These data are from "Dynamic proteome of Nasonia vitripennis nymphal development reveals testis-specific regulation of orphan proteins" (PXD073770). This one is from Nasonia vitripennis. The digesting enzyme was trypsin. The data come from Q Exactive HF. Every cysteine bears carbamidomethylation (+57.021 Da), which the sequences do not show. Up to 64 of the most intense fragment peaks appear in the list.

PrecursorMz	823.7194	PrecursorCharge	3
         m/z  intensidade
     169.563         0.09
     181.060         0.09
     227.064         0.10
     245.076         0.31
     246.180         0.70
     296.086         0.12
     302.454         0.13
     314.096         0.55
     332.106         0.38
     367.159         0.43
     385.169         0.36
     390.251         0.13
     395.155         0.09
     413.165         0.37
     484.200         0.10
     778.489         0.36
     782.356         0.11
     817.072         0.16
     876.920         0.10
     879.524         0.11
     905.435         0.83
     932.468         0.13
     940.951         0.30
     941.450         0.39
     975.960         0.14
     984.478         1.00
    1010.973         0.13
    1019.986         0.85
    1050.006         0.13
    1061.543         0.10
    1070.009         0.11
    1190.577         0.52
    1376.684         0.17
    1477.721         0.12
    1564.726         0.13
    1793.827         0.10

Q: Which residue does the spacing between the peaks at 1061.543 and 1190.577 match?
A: Taking the difference yields 129.034, in agreement with glutamate (E), residue mass 129.043.

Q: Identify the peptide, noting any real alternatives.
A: EDSVASAGTSSTSVEETNKVEDVK 0.99

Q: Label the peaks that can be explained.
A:
227.064 b(2)-H2O
245.076 b(2)
246.180 y(2)
314.096 b(3)-H2O
332.106 b(3)
413.165 b(4)-H2O
484.200 b(5)-H2O
876.920 y(16)++
905.435 y(17)++
940.951 y(18)++
941.450 y(18)++ isotope
975.960 y(19)-NH3++
984.478 y(19)++
1010.973 y(20)-H2O++
1019.986 y(20)++
1061.543 y(9)
1190.577 y(10)
1376.684 y(12)
1477.721 y(13)

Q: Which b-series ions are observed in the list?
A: b2 and b3.

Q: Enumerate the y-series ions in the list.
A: y2, y9, y10, y12, y13, y16, y17, y18, y19 and y20.

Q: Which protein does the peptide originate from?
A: Nuclear migration protein nudC (100114153, A0A7M7IMM4), residues 129 to 152.

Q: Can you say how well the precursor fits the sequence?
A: Compared with the calculated m/z (823.7207), the error amounts to -1.6 ppm.